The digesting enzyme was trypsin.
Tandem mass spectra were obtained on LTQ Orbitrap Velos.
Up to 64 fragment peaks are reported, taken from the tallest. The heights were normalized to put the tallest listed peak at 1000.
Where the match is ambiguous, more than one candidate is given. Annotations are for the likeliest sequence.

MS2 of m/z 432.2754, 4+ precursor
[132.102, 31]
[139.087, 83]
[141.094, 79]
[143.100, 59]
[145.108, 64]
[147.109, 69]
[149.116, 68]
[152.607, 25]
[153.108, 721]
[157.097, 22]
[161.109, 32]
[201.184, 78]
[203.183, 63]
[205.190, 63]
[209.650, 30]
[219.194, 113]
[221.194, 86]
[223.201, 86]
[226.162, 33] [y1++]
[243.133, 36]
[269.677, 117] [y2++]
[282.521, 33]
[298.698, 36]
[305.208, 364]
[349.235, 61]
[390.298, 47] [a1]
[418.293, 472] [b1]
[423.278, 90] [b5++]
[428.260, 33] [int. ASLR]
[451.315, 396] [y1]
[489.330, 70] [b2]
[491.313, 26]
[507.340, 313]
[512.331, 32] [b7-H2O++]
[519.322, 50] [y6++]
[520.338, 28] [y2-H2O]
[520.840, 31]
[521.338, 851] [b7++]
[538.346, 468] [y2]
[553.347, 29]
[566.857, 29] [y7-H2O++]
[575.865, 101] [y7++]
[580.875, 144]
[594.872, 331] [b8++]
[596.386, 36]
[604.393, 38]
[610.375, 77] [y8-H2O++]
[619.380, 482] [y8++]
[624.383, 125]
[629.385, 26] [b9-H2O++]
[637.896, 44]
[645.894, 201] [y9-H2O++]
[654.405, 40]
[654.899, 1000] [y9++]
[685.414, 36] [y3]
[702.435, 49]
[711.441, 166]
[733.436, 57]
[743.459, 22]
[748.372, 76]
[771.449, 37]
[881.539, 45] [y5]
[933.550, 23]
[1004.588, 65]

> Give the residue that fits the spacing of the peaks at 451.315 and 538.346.
A difference of 87.031 is observed; it matches serine (S), residue mass 87.032.

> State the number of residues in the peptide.
Peptide length = 10 residues.

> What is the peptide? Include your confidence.
[iTRAQ8plex]-IASLRPVFSK[iTRAQ8plex]
Estimated confidence: confident, 99%
Close rivals: none

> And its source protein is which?
Acetyl-CoA C-acyltransferase (PTTT1_LOCUS10789, A0A8J9T852), residues 56 to 65.

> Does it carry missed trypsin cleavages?
Zero missed sites.

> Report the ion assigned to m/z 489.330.
Assignment for m/z 489.330: b2, i.e. the first 2 residues (IA), charge 1+.